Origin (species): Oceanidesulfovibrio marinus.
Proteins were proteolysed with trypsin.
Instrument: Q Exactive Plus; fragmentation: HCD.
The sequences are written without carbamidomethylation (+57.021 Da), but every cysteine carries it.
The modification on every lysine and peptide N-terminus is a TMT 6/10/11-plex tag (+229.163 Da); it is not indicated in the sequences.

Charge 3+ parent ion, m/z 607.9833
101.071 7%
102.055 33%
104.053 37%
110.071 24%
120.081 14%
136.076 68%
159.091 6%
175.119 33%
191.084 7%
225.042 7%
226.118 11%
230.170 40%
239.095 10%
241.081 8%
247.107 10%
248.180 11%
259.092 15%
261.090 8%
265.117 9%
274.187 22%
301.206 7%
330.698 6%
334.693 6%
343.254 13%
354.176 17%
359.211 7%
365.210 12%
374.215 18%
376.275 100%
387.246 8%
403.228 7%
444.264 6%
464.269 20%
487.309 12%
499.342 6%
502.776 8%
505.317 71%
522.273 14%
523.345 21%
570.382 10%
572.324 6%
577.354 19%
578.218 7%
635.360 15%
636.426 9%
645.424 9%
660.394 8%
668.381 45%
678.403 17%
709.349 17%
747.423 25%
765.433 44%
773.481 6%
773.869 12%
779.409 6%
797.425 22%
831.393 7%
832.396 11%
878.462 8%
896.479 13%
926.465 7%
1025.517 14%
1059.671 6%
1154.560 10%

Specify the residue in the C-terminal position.
It is lysine (K).

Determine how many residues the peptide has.
The peptide is 11 residues long.

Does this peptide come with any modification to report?
None.

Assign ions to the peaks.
[(376.275, "y1 +K"), (505.317, "y2 +E"), (668.381, "y3 +Y"), (334.693, "y3++"), (797.425, "y4 +E"), (926.465, "y5 +E"), (301.206, "b1 +A"), (464.269, "b2 +Y"), (577.354, "b3 +I"), (678.403, "b4 +T"), (765.433, "b5 +S"), (896.479, "b6 +M"), (1025.517, "b7 +E"), (1154.560, "b8 +E"), (487.309, "y2-H2O"), (779.409, "y4-H2O"), (660.394, "b4-H2O"), (747.423, "b5-H2O"), (878.462, "b6-H2O"), (241.081, "EE-H2O internal"), (259.092, "EE internal"), (261.090, "ME internal"), (102.055, "imm. E"), (104.053, "imm. M"), (136.076, "imm. Y"), (230.170, "intact tag")]

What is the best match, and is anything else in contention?
AYITSMEEYEK
ID confidence: 99%
Next best: none close

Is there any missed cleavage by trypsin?
No site was missed.

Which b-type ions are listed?
b1, b2, b3, b4, b5, b6, b7 and b8.